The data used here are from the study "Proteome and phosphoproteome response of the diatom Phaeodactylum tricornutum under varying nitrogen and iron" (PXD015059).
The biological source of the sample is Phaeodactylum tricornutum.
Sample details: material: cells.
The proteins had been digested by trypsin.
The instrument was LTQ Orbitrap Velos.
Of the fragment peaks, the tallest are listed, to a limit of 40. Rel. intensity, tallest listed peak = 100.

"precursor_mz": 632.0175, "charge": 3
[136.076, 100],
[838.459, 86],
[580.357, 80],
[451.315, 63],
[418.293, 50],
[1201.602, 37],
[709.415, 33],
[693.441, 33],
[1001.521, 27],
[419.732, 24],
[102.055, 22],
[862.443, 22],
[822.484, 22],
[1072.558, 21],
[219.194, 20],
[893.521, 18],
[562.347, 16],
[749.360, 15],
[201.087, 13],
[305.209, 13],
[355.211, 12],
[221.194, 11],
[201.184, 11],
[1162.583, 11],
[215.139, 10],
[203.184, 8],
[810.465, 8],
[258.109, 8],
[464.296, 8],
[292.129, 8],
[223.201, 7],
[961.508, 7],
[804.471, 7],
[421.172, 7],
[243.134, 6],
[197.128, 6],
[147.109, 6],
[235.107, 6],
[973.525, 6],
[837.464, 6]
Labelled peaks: {"y1": 451.315, "y2": 580.357, "y3": 693.441, "y4": 822.484, "y5": 893.521, "b1": 418.293, "b3": 709.415, "b4": 838.459, "b5": 1001.521, "b6": 1072.558, "b7": 1201.602, "y2-H2O": 562.347, "y4-H2O": 804.471, "a4": 810.465, "a5": 973.525, "AE internal": 201.087, "EI-CO internal": 215.139, "YA internal": 235.107, "EI internal": 243.134, "QE internal": 258.109, "YQ internal": 292.129, "YQE internal": 421.172, "immonium E": 102.055, "immonium Y": 136.076, "cleaved tag": 305.209}
Proposed peptide: (+304.21)-LYQEYAEIEK(+304.21), 99%
Calculated monoisotopic mass: 1893.0345 Da; Error: -2.0 ppm; Protein: Uncharacterized protein (PTTT1_LOCUS2329, A0A8J9SDG2); Organism: Phaeodactylum tricornutum; Measured neutral mass: 1893.031 Da; Residues whose order the peaks leave open: Y2-Q3